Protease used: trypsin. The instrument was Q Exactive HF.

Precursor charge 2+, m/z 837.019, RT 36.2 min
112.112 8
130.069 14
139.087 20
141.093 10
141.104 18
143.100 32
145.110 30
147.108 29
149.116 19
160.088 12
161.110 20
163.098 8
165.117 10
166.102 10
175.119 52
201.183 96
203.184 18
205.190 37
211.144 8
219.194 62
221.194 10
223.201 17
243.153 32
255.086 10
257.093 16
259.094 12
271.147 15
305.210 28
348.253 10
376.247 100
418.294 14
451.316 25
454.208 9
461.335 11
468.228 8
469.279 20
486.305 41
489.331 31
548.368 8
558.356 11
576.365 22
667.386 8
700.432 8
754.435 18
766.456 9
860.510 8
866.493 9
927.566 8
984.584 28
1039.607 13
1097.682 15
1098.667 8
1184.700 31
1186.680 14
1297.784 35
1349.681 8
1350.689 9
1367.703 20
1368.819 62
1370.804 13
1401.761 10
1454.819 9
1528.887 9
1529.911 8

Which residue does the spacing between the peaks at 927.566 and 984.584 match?
The difference is 57.018, which corresponds to glycine (G), residue mass 57.021.

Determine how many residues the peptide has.
A total of 13 residues.

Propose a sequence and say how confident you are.
[+304.2054]-ALSLGNLTIPLTR
Confidence: high, 99%

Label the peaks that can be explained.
[(175.119, "y1"), (486.305, "y4"), (700.432, "y6"), (927.566, "y8"), (984.584, "y9"), (1097.682, "y10"), (1184.700, "y11"), (1297.784, "y12"), (376.247, "b1"), (489.331, "b2"), (576.365, "b3"), (860.510, "b6"), (469.279, "y4-NH3"), (558.356, "b3-H2O"), (348.253, "a1"), (461.335, "a2"), (548.368, "a3"), (305.210, "tag ion")]

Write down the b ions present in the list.
b1, b2, b3 and b6.

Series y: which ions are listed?
y1, y4, y6, y8, y9, y10, y11 and y12.